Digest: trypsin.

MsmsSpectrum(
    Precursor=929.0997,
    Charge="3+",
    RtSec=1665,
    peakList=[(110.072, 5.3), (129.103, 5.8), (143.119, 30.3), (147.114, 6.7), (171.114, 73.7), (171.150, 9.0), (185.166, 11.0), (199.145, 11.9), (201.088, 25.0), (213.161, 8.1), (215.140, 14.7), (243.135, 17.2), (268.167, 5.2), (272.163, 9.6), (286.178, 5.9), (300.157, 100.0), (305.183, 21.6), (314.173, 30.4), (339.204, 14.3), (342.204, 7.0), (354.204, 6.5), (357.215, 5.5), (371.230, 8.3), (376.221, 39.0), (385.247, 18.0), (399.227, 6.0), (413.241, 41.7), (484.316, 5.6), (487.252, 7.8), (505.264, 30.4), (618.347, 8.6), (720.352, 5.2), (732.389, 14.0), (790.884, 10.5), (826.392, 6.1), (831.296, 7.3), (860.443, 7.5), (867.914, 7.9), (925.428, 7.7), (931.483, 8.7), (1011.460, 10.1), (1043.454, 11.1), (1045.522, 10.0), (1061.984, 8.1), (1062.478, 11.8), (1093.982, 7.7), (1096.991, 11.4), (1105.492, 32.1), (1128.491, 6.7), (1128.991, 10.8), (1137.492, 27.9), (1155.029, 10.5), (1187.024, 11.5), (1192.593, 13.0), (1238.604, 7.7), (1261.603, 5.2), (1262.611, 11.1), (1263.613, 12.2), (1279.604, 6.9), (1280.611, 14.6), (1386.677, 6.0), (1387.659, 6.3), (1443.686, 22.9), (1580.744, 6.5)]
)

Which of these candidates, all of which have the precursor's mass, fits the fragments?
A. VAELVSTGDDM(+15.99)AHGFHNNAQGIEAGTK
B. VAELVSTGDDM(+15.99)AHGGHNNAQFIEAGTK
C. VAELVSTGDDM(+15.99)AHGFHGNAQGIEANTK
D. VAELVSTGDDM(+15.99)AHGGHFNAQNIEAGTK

Pick D, VAELVSTGDDM(+15.99)AHGGHFNAQNIEAGTK. b and y ions with a match: 17 for A, 18 for B, 17 for C and 22 for D.

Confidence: almost certain, 99%
Interpreted peaks: y1 (147.114), y3 (305.183), y4 (376.221), y5 (505.264), y6 (618.347), y7 (732.389), y8 (860.443), y9 (931.483), y10 (1045.522), y11 (1192.593), y13 (1386.677), y14 (1443.686), y15 (1580.744), y15++ (790.884), y16++ (826.392), y20++ (1043.454), y21++ (1093.982), y22++ (1137.492), y23++ (1187.024), b2 (171.114), b3 (300.157), b4 (413.241), y1-H2O (129.103), y5-H2O (487.252), y20-CH4SO++ (1011.460), y21-CH4SO++ (1061.984), y22-CH4SO++ (1105.492), y22-H2O++ (1128.491), y22-NH3++ (1128.991), y23-CH4SO++ (1155.029), a2 (143.119), a3 (272.163), a4 (385.247), internal LV-CO (185.166), internal AE (201.088), internal LV (213.161), internal EL-CO (215.140), internal EL (243.135), internal AEL (314.173), internal ELV (342.204), immonium H (110.072), y21-CH4SO++ isotope (1062.478)